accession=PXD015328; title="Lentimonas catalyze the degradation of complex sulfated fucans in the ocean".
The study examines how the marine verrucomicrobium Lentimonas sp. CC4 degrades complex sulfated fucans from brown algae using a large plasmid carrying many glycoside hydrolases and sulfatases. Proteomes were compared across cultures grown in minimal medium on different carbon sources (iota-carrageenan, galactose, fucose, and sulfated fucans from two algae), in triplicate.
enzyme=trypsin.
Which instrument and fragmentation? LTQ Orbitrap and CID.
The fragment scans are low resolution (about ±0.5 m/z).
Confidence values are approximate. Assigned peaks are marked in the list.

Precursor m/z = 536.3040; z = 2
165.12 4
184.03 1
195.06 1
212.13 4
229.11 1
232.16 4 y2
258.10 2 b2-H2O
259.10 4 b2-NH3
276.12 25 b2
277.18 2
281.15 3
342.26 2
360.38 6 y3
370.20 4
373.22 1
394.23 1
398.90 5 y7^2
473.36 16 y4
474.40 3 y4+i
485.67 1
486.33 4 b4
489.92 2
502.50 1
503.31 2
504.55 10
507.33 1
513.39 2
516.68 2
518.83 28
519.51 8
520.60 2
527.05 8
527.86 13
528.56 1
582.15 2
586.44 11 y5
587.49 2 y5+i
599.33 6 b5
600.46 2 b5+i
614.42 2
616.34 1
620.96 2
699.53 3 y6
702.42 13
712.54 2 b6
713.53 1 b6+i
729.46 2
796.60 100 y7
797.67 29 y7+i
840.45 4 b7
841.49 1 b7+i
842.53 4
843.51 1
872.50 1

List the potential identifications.
M[Oxidation]QPIILQGR (0.99)